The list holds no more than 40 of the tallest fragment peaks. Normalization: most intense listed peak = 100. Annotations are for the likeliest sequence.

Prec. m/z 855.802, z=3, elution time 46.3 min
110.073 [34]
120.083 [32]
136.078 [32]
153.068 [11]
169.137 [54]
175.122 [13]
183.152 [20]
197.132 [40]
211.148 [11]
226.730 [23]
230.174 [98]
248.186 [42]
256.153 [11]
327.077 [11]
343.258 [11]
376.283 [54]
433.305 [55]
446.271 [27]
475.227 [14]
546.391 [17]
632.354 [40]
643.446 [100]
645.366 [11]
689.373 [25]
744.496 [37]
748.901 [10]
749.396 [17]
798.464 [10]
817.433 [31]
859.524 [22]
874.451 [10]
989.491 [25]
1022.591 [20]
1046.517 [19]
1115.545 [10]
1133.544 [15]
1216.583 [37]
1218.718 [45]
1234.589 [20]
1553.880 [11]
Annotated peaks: 136.08 -> imm(Y), 169.14 -> internal PV-CO, 183.15 -> internal IP-CO, 197.13 -> internal PV, 211.15 -> internal IP, 230.17 -> whole tag, 376.28 -> y1, 433.31 -> y2, 446.27 -> b2, 475.23 -> internal PVYD, 546.39 -> y3, 632.35 -> b3, 643.45 -> y4, 689.37 -> b4, 744.50 -> y5, 817.43 -> b5, 859.52 -> y6, 874.45 -> b6, 989.49 -> b7, 1022.59 -> y7, 1046.52 -> b8, 1115.55 -> b9-H2O, 1133.54 -> b9, 1216.58 -> b10-H2O, 1218.72 -> y9, 1234.59 -> b10
Candidate peptides:
* (+229.16)-CIWGQGDGSTIPVYDTPIGK(+229.16): 0.99
Mods: a TMT 6/10/11-plex tag on the N-terminus and a TMT 6/10/11-plex tag on K20
Calculated mass: 2564.3351 Da
Matched intensity: 78%
Bond coverage: 17 of 19
Neutral mass: 2564.384 Da
Residues whose order the peaks leave open: C1-I2, P12-V13

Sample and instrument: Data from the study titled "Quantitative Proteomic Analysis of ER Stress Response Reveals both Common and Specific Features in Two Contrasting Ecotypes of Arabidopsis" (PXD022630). The sample analysed here came from Arabidopsis thaliana. Recorded for this sample: material: whole seedlings. Proteolysis was carried out with trypsin. Tandem mass spectra were obtained on Q Exactive by means of HCD fragmentation.